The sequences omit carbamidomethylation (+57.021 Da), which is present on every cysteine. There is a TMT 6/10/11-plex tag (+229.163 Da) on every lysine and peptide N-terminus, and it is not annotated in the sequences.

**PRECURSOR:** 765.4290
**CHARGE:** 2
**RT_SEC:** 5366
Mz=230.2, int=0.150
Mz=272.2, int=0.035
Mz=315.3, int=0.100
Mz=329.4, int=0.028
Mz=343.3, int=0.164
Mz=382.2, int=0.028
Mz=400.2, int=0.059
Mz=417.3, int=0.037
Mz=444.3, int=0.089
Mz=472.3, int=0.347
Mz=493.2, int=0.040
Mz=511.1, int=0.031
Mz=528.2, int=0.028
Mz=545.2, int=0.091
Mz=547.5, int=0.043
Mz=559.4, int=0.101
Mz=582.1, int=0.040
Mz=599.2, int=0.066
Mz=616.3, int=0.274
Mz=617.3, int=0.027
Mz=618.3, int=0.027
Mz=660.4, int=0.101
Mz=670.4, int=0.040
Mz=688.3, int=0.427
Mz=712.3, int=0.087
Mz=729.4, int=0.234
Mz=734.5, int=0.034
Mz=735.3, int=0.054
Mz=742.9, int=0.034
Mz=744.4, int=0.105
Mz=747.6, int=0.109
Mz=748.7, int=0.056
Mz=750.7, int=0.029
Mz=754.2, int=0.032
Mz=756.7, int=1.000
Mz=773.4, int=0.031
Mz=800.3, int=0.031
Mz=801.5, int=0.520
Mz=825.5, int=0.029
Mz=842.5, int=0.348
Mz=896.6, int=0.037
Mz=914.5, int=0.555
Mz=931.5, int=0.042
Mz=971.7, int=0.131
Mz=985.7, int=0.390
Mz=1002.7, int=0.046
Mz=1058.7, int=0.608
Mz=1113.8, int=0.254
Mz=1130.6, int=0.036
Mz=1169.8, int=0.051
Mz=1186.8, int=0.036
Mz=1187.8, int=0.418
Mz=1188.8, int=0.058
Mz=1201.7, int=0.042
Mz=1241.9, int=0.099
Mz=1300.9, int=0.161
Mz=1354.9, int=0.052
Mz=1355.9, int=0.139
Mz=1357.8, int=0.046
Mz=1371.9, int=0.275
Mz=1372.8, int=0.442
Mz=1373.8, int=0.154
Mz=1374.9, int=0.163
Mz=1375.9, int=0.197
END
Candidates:
1. LESELLAQQNR: very high, 99%
Mods: only the fixed ones
Calculated monoisotopic mass: 1528.8412 Da
Precursor error: +1.5 ppm
Intensity explained: 73%
Organism: Paratrimastix pyriformis
Marked peaks:
272.2 → y2-17
315.3 → a1
343.3 → b1
400.2 → y3-17
417.3 → y3
444.3 → a2
472.3 → b2
528.2 → y4-17
545.2 → y4
559.4 → b3
599.2 → y5-17
616.3 → y5
617.3 → y5 13C
660.4 → a4
670.4 → b4-18
688.3 → b4
712.3 → y6-17
729.4 → y6
756.7 → precursor-18^2+
801.5 → b5
825.5 → y7-17
842.5 → y7
896.6 → b6-18
914.5 → b6
971.7 → y8
985.7 → b7
1058.7 → y9
1113.8 → b8
1169.8 → y10-18
1187.8 → y10
1188.8 → y10 13C
1241.9 → b9
1355.9 → b10

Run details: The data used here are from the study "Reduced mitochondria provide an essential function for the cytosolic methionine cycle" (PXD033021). The biological material was derived from Paratrimastix pyriformis. Conditions of this sample: material: cells; tmt channels: differential centrifugation subcellular fractions (LOPIT). The digestion used trypsin. For these measurements the instrument was Orbitrap Fusion and fragmentation was done by CID. The fragment scans are low resolution (about ±0.5 m/z).